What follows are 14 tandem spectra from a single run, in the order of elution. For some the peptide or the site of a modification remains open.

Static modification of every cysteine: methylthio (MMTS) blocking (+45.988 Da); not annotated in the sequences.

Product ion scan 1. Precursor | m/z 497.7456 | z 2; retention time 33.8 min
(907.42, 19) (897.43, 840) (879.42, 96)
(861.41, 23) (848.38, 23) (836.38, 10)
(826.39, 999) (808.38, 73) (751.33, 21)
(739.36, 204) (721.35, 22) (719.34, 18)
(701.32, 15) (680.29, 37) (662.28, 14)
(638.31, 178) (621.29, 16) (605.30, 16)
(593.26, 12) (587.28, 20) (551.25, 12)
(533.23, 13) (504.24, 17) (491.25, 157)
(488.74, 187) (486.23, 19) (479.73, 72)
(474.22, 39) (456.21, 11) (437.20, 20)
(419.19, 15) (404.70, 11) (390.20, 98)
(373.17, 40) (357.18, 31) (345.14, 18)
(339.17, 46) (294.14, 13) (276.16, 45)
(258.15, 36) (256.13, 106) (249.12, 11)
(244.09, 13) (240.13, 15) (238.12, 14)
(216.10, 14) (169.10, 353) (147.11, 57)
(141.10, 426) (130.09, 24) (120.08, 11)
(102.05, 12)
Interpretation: PASTFTNEK (0.99)
Bonds covered: 8 of 8; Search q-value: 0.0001; Measured neutral mass: 993.477 Da
Peak annotations: 826.39 [y7]; 897.43 [y8]; 141.10 [a2]; 169.10 [b2]; 739.36 [y6]; 488.74 [parent-H2O 2+]; 638.31 [y5]; 491.25 [y4]; 256.13 [b3]; 390.20 [y3]; 879.42 [y8-H2O]; 808.38 [y7-H2O]; 147.11 [y1]; 339.17 [b4-H2O]; 276.16 [y2]; 373.17 [y3-NH3]; 474.22 [y4-NH3]; 258.15 [y2-H2O]; 357.18 [b4]; 130.09 [y1-NH3]; 848.38 [b8]; 721.35 [y6-H2O]; 437.20 [internal-STFT]; 587.28 [b6-H2O]; 486.23 [b5-H2O]; 719.34 [b7]; 504.24 [b5]; 621.29 [y5-NH3]; 605.30 [b6]; 701.32 [b7-H2O]; 238.12 [b3-H2O]; 216.10 [internal-TN]; 244.09 [internal-NE]; 102.05 [immonium E]; 404.70 [y7-H2O 2+]; 120.08 [immonium F]; 249.12 [internal-TF]

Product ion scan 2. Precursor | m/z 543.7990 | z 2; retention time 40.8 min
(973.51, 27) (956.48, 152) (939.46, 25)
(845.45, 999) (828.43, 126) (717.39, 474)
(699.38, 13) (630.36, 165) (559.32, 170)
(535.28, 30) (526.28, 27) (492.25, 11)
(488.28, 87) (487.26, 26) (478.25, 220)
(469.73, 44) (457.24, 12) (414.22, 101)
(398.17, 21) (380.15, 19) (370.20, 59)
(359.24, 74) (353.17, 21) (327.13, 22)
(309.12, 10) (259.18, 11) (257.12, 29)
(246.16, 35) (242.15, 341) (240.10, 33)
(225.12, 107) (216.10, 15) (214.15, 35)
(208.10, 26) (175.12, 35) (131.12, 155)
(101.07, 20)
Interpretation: IQQQNTQVK (0.65)
Measured neutral mass: 1085.583 Da
Peak annotations: 845.45 [y7]; 717.39 [y6]; 242.15 [b2]; 478.25 [y8-H2O 2+]; 956.48 [y8-NH3]; 828.43 [y7-NH3]; 225.12 [b2-NH3]; 414.22 [y7-H2O 2+]; 214.15 [a2]; 535.28 [parent-NH3 2+]; 257.12 [internal-QQ]; 973.51 [y8]; 487.26 [y8 2+]; 101.07 [immonium Q]; 216.10 [internal-NT]; 699.38 [y6-H2O]

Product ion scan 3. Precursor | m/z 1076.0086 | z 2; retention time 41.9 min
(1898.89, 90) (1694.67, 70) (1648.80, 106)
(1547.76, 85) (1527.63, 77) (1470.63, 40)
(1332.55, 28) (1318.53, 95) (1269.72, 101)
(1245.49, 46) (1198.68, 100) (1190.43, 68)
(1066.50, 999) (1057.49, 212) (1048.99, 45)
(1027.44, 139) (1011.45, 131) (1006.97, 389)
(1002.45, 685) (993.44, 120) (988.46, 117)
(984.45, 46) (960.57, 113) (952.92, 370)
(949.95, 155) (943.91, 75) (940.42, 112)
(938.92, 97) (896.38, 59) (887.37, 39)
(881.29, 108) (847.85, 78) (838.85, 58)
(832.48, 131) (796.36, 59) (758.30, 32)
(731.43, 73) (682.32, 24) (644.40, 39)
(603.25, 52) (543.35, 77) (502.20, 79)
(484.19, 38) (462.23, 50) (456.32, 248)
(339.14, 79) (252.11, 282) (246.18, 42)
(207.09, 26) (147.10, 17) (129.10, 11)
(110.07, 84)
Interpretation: HNSYTCEATHKTSTSPIVK selected as M+1 (0.99)
Bonds covered: 16 of 18; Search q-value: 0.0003; Measured neutral mass: 2150.003 Da (M+1 peak)
Peak annotations: 1066.50 [parent-H2O 2+]; 1002.45 [b18 2+]; 1006.97 [y18 2+]; 952.92 [b17 2+]; 252.11 [b2]; 456.32 [y4]; 949.95 [y17 2+]; 832.48 [y8]; 993.44 [b18-H2O 2+]; 960.57 [y9]; 881.29 [b7]; 1648.80 [y15]; 1269.72 [y12]; 1198.68 [y11]; 1318.53 [b11]; 1898.89 [y17]; 1547.76 [y14]; 110.07 [immonium H]; 339.14 [b3]; 502.20 [b4]; 847.85 [b15 2+]; 543.35 [y5]; 943.91 [b17-H2O 2+]; 731.43 [y7]; 1694.67 [b15]; 1190.43 [b10]; 896.38 [b16 2+]; 838.85 [b15-H2O 2+]; 603.25 [b5]; 246.18 [y2]; 644.40 [y6]; 887.37 [b16-H2O 2+]; 484.19 [b4-H2O]; 129.10 [y1-H2O]

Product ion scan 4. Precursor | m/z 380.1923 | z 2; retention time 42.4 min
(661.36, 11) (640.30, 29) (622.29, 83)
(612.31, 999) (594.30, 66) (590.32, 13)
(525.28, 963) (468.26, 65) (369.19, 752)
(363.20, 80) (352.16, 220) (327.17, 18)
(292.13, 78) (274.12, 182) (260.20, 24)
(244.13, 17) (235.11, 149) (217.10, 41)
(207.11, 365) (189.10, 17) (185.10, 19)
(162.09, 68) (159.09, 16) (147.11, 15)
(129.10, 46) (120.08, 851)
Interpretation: FSGVPD[-18.0106]R (0.85)
Bonds covered: 4 of 6; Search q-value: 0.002; Measured neutral mass: 758.370 Da
Peak annotations: 612.31 [y6]; 525.28 [y5]; 120.08 [immonium F]; 369.19 [y3]; 207.11 [a2]; 352.16 [y3-NH3]; 274.12 [b3-H2O]; 235.11 [b2]; 292.13 [b3]; 594.30 [y6-H2O]; 468.26 [y4]; 217.10 [b2-H2O]; 244.13 [internal-SGV]

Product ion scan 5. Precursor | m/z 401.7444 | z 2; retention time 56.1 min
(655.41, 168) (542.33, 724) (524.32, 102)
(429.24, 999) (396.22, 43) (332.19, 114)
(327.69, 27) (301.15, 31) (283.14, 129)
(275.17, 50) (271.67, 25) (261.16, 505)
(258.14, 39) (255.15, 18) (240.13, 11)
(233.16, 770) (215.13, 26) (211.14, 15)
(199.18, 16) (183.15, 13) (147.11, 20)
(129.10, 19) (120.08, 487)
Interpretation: FLLPGQK (0.99)
Bonds covered: 6 of 6; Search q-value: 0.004; Measured neutral mass: 801.474 Da
Peak annotations: 429.24 [y4]; 233.16 [a2]; 542.33 [y5]; 261.16 [b2]; 120.08 [immonium F]; 655.41 [y6]; 283.14 [internal-PGQ]; 332.19 [y3]; 275.17 [y2]; 396.22 [internal-LPGQ]; 258.14 [y2-NH3]; 215.13 [y4 2+]; 271.67 [y5 2+]; 147.11 [y1]; 129.10 [y1-H2O]; 211.14 [internal-LP]; 183.15 [internal-LP-CO]

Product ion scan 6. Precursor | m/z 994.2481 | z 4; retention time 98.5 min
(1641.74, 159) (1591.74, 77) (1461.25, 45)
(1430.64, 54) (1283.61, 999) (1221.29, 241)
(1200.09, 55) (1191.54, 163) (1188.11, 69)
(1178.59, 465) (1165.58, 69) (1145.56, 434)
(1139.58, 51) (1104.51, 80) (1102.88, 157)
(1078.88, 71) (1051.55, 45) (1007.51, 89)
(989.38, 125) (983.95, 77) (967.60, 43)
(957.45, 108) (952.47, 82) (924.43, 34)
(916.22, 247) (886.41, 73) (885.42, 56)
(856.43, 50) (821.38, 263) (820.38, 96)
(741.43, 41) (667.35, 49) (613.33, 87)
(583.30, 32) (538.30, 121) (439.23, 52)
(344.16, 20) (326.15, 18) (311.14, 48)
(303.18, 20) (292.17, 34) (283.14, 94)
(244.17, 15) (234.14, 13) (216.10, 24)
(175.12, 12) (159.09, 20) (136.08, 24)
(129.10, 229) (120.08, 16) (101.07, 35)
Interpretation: FYKVEAVDVNLKPASTFTNEKGETISFAQYYEQR selected as M+1 (0.85)
Bonds covered: 14 of 33; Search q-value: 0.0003; Measured neutral mass: 3972.963 Da (M+1 peak)
Peak annotations: 1191.54 [y9]; 1102.88 [y29 3+]; 538.30 [b4]; 957.45 [y7]; 283.14 [a2]; 952.47 [b8]; 1104.51 [y8]; 1591.74 [y13]; 886.41 [y6]; 1165.58 [b10]; 439.23 [b3]; 667.35 [b5]; 311.14 [b2]; 1051.55 [b9]; 101.07 [immonium Q]; 583.30 [b10 2+]; 136.08 [immonium Y]; 303.18 [y2]; 120.08 [immonium F]; 175.12 [y1]

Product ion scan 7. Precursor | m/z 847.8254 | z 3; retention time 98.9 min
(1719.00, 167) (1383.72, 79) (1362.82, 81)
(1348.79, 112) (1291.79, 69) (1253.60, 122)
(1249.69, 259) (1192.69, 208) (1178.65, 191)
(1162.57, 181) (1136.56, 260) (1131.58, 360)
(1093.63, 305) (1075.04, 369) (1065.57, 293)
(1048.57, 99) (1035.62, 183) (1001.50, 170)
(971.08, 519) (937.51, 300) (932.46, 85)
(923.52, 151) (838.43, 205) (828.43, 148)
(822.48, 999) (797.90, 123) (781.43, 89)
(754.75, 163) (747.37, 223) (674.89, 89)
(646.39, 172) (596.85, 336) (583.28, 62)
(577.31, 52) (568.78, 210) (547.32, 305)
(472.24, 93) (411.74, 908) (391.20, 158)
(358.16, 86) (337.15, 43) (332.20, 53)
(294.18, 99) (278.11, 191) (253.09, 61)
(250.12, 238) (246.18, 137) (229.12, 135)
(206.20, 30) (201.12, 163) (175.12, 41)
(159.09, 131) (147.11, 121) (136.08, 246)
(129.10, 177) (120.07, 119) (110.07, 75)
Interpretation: DIENKPIIIGVVALQDPPRPEVK selected as M+1 (0.65); or DLENKPIIIGVVALQDPPRPEVK selected as M+1 (0.25)
I/L variants: identical fragment masses.
Measured neutral mass: 2540.454 Da (M+1 peak)
Peak annotations for the first candidate: 822.48 [y7]; 411.74 [y7 2+]; 971.08 [y18 2+]; 596.85 [b11 2+]; 1093.63 [b10]; 547.32 [b10 2+]; 937.51 [y8]; 1065.57 [y9]; 1249.69 [y11]; 1192.69 [b11]; 1178.65 [y10]; 129.10 [y1-H2O]; 646.39 [b12 2+]; 201.12 [a2]; 923.52 [b8]; 246.18 [y2]; 229.12 [b2]; 147.11 [y1]; 674.89 [y12 2+]; 358.16 [b3]; 1362.82 [b13]; 583.28 [b5-NH3]; 577.31 [internal-PPRPE]

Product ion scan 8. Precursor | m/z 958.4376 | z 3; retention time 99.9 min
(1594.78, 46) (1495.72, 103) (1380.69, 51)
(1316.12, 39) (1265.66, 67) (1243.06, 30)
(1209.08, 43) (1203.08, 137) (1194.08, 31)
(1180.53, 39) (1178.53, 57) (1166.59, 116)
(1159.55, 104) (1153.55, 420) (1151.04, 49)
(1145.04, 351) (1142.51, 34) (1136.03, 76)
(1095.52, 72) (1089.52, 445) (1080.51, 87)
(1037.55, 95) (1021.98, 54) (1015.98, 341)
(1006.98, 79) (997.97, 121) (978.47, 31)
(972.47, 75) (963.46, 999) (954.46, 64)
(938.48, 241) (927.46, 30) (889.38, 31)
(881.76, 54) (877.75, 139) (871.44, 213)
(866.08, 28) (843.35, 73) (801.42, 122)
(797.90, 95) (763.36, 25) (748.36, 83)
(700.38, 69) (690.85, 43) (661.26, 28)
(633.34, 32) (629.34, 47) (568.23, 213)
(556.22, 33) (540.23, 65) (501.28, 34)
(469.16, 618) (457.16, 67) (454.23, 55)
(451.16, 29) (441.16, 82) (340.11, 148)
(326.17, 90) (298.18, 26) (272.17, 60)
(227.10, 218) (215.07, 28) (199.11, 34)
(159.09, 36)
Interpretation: DDPEVQFS[+27.9949]WFVDDVEVHTAQTQPR (0.75)
Measured neutral mass: 2872.291 Da
Peak annotations: 938.48 [y8]; 871.44 [y15 2+]; 801.42 [y7]; 1166.59 [y10]; 1159.55 [y19 2+]; 1495.72 [y13]; 797.90 [y14 2+]; 1037.55 [y9]; 326.17 [internal-PEV]; 748.36 [y13 2+]; 1095.52 [y18 2+]; 700.38 [y6]; 457.16 [b4]; 1265.66 [y11]; 272.17 [y2]; 454.23 [internal-PEVQ]; 881.76 [y22 3+]; 1021.98 [y17 2+]; 1380.69 [y12]; 1151.04 [y19-NH3 2+]; 629.34 [y5]; 1594.78 [y14]; 1209.08 [y20 2+]; 690.85 [y12 2+]; 159.09 [immonium W]; 501.28 [y4]; 556.22 [b5]; 633.34 [y11 2+]

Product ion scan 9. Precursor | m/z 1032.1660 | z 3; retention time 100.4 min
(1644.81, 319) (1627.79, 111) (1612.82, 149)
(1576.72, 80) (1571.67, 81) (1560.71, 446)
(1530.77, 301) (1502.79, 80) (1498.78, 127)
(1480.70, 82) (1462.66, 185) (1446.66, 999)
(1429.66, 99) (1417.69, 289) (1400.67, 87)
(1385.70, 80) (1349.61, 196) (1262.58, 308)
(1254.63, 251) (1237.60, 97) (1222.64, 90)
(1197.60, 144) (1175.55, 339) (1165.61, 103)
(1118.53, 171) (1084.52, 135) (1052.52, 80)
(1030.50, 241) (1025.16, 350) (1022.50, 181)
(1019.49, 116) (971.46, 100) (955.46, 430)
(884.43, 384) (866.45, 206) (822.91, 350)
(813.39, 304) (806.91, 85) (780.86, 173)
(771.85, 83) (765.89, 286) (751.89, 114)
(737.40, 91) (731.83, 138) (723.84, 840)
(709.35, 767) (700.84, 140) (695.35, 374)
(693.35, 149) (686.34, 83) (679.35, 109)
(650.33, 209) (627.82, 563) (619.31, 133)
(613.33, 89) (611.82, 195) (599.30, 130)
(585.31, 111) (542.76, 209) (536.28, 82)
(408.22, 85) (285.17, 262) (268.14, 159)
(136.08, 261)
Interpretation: QRPGQGLEWIGM[+15.9949]THPNSGSTNYNQKFK selected as M+3 (0.40); or QRPGQGLEWIGMTH[+15.9949]PNSGSTNYNQKFK selected as M+3 (0.05)
Positional isomers that this scan does not fully resolve.
Measured neutral mass: 3093.476 Da (M+3 peak)
Peak annotations for the first candidate: 1025.16 [parent-H2O 3+]; 1262.58 [b23-H2O 2+]; 285.17 [b2]; 136.08 [immonium Y]; 866.45 [b8]; 611.82 [b11 2+]; 268.14 [b2-NH3]; 1165.61 [b10]; 737.40 [b7]; 1222.64 [b11]; 1052.52 [b9]

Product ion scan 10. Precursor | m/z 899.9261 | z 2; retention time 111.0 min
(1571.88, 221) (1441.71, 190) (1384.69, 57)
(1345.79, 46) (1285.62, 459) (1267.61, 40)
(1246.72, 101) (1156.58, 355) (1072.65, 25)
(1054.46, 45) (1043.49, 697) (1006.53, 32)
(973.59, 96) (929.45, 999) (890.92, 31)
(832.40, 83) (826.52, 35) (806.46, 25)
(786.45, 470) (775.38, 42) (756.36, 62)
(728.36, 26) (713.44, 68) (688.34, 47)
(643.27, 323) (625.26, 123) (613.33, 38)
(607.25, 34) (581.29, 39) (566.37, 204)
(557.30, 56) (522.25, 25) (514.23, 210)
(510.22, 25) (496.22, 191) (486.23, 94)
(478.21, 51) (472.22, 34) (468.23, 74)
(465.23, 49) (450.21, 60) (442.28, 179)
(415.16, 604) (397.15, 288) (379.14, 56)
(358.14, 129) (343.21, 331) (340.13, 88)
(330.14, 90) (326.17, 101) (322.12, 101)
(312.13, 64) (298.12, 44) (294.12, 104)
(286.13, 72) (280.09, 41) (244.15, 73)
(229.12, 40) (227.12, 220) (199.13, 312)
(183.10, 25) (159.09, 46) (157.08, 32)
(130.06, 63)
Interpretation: [+42.0106]-EWGVEINPGSMDVPAR (0.80)
Measured neutral mass: 1797.838 Da
Peak annotations: 929.45 [y9]; 1043.49 [y10]; 415.16 [b3]; 1285.62 [y12]; 1156.58 [y11]; 343.21 [y3]; 643.27 [b5]; 397.15 [b3-H2O]; 514.23 [b4]; 496.22 [b4-H2O]; 1441.71 [y14]; 442.28 [y4]; 358.14 [b2]; 625.26 [b5-H2O]; 486.23 [a4]; 330.14 [a2]; 340.13 [b2-H2O]; 832.40 [y8]; 756.36 [b6]; 1384.69 [y13]; 557.30 [y5]; 465.23 [y9 2+]; 688.34 [y6]; 159.09 [immonium W]; 775.38 [y7]; 229.12 [internal-VE]; 1267.61 [y12-H2O]; 472.22 [internal-WGVE]; 890.92 [parent-H2O 2+]; 728.36 [a6]; 522.25 [y10 2+]

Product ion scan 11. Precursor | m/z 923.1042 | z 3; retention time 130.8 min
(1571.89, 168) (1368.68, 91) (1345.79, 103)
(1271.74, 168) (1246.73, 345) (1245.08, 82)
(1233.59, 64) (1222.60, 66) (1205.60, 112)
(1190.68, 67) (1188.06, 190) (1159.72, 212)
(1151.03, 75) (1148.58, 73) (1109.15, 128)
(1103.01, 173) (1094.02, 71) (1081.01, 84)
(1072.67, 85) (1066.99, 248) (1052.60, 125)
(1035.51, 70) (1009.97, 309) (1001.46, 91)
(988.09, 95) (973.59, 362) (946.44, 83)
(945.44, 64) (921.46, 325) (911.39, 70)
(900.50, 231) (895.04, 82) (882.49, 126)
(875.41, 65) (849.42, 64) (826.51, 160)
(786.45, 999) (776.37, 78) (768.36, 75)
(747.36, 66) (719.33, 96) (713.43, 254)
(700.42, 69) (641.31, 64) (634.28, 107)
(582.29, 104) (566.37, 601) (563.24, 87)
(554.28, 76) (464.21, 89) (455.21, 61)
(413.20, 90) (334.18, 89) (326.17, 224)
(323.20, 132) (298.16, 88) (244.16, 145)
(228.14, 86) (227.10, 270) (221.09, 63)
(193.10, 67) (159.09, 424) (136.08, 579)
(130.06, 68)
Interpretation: not identified
Measured neutral mass: 2766.291 Da

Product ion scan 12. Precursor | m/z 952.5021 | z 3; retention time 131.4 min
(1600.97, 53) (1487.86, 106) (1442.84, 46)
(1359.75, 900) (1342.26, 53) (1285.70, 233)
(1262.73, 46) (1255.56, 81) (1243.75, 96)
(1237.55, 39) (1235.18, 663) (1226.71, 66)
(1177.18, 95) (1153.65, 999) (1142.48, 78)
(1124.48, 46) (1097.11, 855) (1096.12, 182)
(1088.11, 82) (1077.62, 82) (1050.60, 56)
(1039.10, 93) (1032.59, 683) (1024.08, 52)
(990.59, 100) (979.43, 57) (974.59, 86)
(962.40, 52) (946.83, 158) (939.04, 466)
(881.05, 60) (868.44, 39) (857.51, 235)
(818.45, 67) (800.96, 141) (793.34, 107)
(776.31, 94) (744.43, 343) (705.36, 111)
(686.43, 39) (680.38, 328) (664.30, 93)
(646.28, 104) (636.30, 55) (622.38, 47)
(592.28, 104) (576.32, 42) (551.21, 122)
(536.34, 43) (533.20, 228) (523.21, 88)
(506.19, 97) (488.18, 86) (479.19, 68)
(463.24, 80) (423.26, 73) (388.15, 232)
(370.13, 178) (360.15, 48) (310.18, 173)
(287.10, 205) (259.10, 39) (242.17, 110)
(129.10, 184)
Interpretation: EISAQTFSYN[+0.9840]LKINLSRIISHEYK (0.30); or EISAQ[+0.9840]TFSYNLKINLSRIISHEYK (0.05)
Positional isomers that this scan does not fully resolve.
Measured neutral mass: 2854.484 Da
Peak annotations for the first candidate: 1359.75 [y11]; 1097.11 [b19 2+]; 680.38 [y11 2+]; 857.51 [y14 2+]; 129.10 [y1-H2O]; 310.18 [y2]; 946.83 [parent-NH3 3+]; 800.96 [y13 2+]; 646.28 [y5-NH3]; 1088.11 [b19-H2O 2+]; 1255.56 [b11]; 1142.48 [b10]; 1124.48 [b10-H2O]; 1237.55 [b11-H2O]

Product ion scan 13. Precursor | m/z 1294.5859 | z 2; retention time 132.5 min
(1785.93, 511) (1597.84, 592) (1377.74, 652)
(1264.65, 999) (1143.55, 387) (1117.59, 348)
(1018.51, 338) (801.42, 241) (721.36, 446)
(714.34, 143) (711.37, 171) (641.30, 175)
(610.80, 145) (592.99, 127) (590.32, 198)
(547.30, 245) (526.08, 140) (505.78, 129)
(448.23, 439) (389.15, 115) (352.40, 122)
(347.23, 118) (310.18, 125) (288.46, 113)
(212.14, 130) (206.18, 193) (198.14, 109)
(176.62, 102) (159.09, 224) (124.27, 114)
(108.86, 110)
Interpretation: IDSWDN[+0.9840]EEGYIFVDDQLVWSR selected as M+1 (0.85)
Bonds covered: 7 of 20; Measured neutral mass: 2587.157 Da (M+1 peak)
Peak annotations: 1264.65 [y10]; 1377.74 [y11]; 1597.84 [y13]; 448.23 [y3]; 1117.59 [y9]; 1018.51 [y8]; 547.30 [y4]; 159.09 [immonium W]

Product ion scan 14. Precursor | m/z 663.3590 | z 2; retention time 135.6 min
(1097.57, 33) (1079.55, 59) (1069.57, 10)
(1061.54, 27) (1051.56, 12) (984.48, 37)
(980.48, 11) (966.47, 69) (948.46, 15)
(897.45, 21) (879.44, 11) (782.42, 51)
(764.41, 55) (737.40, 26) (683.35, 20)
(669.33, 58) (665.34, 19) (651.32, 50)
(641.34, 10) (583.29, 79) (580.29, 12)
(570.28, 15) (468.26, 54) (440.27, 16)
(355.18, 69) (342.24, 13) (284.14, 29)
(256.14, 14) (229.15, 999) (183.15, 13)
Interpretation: VGGTPWAIDSLPL (0.90)
Bonds covered: 5 of 12; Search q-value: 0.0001; From protein: Uncharacterized protein (POCTA_138.1.T0710179, A0A8S1VPL6); Measured neutral mass: 1324.703 Da
Peak annotations: 229.15 [y2]; 583.29 [internal-PWAID]; 355.18 [internal-PWA]; 966.47 [b10-H2O]; 1079.55 [b11-H2O]; 669.33 [b7]; 764.41 [b8-H2O]; 468.26 [internal-PWAI]; 782.42 [b8]; 651.32 [b7-H2O]; 984.48 [b10]; 1097.57 [b11]; 284.14 [internal-PW]; 897.45 [b9]; 256.14 [internal-PW-CO]; 342.24 [y3]; 580.29 [b6-H2O]; 879.44 [b9-H2O]; 1069.57 [a11]; 641.34 [a7]

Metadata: enzyme=trypsin. The data come from LTQ Orbitrap Elite.